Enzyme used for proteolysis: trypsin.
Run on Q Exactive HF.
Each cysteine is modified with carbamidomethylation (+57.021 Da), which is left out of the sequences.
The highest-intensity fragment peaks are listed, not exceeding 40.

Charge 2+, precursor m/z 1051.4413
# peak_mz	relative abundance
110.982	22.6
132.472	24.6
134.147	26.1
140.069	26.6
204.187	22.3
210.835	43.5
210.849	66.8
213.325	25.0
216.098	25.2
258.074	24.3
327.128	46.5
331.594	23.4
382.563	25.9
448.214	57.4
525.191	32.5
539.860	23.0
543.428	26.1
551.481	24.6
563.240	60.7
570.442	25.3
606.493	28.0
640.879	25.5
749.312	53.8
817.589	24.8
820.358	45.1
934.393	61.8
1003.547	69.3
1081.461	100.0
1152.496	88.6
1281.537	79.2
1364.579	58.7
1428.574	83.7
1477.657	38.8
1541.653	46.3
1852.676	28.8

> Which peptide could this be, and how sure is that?
AGSESEIM[Oxidation]EAFNAWDSEGR (prob. 99%)

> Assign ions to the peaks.
b3: 216.098
b4-H2O: 327.128
y4: 448.214
y5: 563.240
y6: 749.312
y7: 820.358
y8: 934.393
y9: 1081.461
y10: 1152.496
y11: 1281.537
y12-CH4SO: 1364.579
y12: 1428.574
y13-CH4SO: 1477.657
y13: 1541.653